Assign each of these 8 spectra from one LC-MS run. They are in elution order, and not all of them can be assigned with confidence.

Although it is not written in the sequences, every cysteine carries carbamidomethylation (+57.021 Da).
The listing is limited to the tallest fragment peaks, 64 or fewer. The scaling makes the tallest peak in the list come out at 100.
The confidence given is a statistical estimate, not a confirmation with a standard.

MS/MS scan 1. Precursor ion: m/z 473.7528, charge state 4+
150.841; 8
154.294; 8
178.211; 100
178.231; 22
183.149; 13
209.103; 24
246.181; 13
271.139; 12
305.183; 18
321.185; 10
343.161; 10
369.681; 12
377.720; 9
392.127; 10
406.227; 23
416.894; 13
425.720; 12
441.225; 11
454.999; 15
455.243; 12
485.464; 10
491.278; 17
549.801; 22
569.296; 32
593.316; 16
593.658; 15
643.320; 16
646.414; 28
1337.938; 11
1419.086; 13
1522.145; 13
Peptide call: HAVSEGTKAVTK[+114.0429]YTSAK (0.85)
Bonds covered: 5 of 16
Interpreted peaks:
209.103 → b2
305.183 → y3
406.227 → y4
441.225 → b9++
569.296 → y5

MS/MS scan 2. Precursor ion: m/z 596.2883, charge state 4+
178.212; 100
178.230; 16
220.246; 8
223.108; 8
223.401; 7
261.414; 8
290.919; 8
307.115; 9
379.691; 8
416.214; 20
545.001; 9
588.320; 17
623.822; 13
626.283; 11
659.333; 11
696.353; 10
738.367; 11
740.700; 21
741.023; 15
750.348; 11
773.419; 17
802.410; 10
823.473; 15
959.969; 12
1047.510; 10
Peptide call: YDGKWEVEEMK[+114.0429]ESKLPGDK (0.40); else YDGKWEVEEMKESK[+114.0429]LPGDK (0.20)
The site of the modification is ambiguous.
Interpreted peaks, assuming the first:
416.214 → y4
623.822 → y10++
802.410 → y13++
959.969 → y15++

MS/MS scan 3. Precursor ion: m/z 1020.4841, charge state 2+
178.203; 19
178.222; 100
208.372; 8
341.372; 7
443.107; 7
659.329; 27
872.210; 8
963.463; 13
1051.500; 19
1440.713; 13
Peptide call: DVEQQFK[+114.0429]YTQPNICR (0.60)
Interpreted peaks:
659.329 → y5
1051.500 → y8
1440.713 → y10

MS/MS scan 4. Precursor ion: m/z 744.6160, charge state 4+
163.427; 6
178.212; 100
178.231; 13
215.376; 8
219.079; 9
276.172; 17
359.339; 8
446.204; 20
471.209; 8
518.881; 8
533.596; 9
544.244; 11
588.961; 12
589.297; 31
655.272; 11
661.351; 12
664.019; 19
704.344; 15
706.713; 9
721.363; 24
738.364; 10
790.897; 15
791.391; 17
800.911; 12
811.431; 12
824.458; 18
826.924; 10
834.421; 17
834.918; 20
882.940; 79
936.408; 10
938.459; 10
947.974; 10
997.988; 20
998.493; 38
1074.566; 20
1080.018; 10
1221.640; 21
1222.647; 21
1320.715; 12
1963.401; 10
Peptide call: FKPAYNPYTEPSMEVFSYHQGLK[+114.0429]K (0.55); else FKPAYNPYTEPSMEVFSYHQGLKK[+114.0429] (0.35)
The site of the modification is ambiguous.
Protein match: Phenylalanine--tRNA ligase alpha subunit (FARSA, Q9Y285)
Interpreted peaks, assuming the first:
276.172 → b2
446.204 → int(PAYN)
544.244 → int(PSMEV)
588.961 → y14+++
704.344 → b6-NH3
721.363 → b6
790.897 → y12++
824.458 → y6
834.421 → y13++
834.918 → y13++ isotope
882.940 → y14++
938.459 → y15-H2O++
997.988 → y16++
998.493 → y16++ isotope
1074.566 → y8
1221.640 → y9
1222.647 → y9 isotope
1320.715 → y10

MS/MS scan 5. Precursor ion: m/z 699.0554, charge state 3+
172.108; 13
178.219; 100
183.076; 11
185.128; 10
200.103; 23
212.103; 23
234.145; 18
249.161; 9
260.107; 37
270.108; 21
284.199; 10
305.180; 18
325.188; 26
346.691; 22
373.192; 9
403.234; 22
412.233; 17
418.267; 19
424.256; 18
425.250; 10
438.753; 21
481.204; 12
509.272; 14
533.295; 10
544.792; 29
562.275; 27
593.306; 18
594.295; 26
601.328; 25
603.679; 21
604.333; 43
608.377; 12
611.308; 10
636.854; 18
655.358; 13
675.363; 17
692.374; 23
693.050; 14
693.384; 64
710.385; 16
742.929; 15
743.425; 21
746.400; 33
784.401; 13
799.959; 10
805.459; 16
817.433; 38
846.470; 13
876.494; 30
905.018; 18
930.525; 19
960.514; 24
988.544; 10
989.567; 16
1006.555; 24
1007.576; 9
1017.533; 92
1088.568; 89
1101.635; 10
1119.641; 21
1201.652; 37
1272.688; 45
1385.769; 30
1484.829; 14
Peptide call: QASPNIVIALAGNK[+114.0429]ADLASK (0.99)
Bonds covered: 15 of 19
Protein match: Ras-related protein Rab-5C (RAB5C, P51148)
Interpreted peaks:
172.108 → a2
183.076 → b2-NH3
185.128 → int(IA)
200.103 → b2
212.103 → int(PN)
234.145 → y2
270.108 → b3-NH3
284.199 → int(VIA)
305.180 → y3
325.188 → int(PNI)
418.267 → y4
424.256 → int(PNIV)
481.204 → b5-NH3
509.272 → y9++
533.295 → y5
544.792 → y10++
593.306 → b6-H2O
594.295 → b6-NH3
601.328 → y11++
603.679 → y17+++
604.333 → y6
608.377 → int(PNIVIA)
611.308 → b6
636.854 → y12++
692.374 → b7-H2O
693.050 → precursor-H2O+++
693.384 → y13++
710.385 → b7
742.929 → y14++
743.425 → y14++ isotope
805.459 → b8-H2O
846.470 → y7
876.494 → b9-H2O
905.018 → y17++
960.514 → y8
989.567 → b10-H2O
1007.576 → b10
1017.533 → y9
1088.568 → y10
1201.652 → y11
1272.688 → y12
1385.769 → y13
1484.829 → y14

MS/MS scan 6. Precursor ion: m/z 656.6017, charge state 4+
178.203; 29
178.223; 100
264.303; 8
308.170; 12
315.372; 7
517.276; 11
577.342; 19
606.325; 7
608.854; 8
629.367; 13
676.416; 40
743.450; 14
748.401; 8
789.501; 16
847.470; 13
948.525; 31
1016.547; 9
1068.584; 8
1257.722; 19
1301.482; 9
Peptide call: VHAVIGVLMDDTDPLVTVMK[+114.0429]VEK (0.85)
Bonds covered: 8 of 22
Protein match: 26S proteasome regulatory subunit 4 (PSMC1, P62191)
Interpreted peaks:
308.170 → b3
577.342 → b6
629.367 → y10++
676.416 → b7
748.401 → y5
789.501 → b8
847.470 → y6
948.525 → y7
1257.722 → y10

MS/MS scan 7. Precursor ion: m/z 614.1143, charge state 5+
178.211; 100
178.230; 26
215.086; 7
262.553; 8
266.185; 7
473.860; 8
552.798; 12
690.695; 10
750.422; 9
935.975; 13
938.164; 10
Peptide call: AGSLKDPDVAELFFK[+114.0429]DDPEKLFSDLR (0.45); else AGSLK[+114.0429]DPDVAELFFKDDPEKLFSDLR (0.10)
The site of the modification is ambiguous.
Interpreted peaks, assuming the first:
552.798 → y9++
750.422 → y6
935.975 → y14++

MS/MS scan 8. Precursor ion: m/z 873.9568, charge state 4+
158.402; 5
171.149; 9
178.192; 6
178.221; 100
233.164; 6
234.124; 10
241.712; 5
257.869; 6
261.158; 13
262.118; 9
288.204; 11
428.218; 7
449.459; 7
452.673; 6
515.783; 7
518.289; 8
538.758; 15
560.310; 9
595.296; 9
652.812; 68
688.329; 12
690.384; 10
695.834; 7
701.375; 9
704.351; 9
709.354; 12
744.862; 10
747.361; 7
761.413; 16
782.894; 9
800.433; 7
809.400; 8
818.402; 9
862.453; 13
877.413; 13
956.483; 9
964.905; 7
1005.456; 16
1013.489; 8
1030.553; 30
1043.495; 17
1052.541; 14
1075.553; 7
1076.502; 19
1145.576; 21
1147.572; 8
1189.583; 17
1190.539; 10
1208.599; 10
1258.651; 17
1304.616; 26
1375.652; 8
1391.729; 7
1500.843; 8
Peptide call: VVSQYSSLLSPMSVNAVMK[+114.0429]VIDPATATSVDLR (0.90)
Bonds covered: 8 of 31
Protein match: T-complex protein 1 subunit delta (CCT4, P50991)
Interpreted peaks:
171.149 → a2
288.204 → y2
515.783 → y10++
690.384 → y6
761.413 → y7
800.433 → y14++
862.453 → y8
1030.553 → y10
1145.576 → y11
1258.651 → y12

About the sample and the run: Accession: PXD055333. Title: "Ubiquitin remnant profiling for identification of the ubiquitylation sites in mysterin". The sample under study is from Homo sapiens. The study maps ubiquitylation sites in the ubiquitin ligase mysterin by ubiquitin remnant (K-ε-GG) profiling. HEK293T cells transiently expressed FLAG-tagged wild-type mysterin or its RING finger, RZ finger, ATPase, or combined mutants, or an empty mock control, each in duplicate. Sample details: strain: HEK293T; material: cells; genotype: mysterin wild type overexpression; extract: K-ε-GG ubiquitin remnant peptide enrichment. Protease used: trypsin. Tandem mass spectra were obtained on Orbitrap Fusion Lumos by means of HCD fragmentation.